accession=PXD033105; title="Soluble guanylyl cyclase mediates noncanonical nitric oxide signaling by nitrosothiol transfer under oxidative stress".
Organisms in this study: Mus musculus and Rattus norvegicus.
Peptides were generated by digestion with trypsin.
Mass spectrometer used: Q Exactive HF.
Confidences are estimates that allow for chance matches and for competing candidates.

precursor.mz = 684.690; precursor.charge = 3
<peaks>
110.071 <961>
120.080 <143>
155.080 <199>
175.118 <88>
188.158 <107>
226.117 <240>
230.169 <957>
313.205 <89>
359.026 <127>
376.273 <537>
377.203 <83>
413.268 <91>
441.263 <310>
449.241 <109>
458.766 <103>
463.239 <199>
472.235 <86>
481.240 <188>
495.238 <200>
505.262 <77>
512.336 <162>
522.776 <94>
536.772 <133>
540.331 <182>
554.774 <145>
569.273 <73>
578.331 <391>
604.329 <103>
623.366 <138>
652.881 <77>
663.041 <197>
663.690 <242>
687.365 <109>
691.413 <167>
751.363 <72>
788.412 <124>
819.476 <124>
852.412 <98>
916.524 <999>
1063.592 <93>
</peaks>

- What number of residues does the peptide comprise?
  14 residues long.

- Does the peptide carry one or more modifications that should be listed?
  Yes; a TMT 6/10/11-plex tag on the N-terminus, oxidation on M1, oxidation on M4 and a TMT 6/10/11-plex tag on K14.

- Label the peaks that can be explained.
  immonium H: 110.071
immonium F: 120.080
internal-PG: 155.080
internal-PGA: 226.117
tag ion: 230.169
y1: 376.273
b1: 377.203
b2-CH4SO: 441.263
y7 2+: 458.766
b6 2+: 495.238
b2: 505.262
b3-CH4SO: 540.331
y3: 578.331
b3: 604.329
b4-CH4SO: 687.365
y4: 691.413
b4: 751.363
b5-CH4SO: 788.412
y6: 819.476
b5: 852.412
y7: 916.524
y8: 1063.592

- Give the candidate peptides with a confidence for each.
  [+229.1629]-M[+15.9949]QVM[+15.9949]THFPGAISDK[+229.1629] (confidence 0.99)

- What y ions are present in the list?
  y1, y3, y4, y6, y7 and y8.

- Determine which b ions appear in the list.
  b1, b2, b3, b4, b5 and b6.

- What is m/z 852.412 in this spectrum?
  m/z: 852.412 | Ion: b5 | Description: the first 5 residues (MQVMT), charge 1+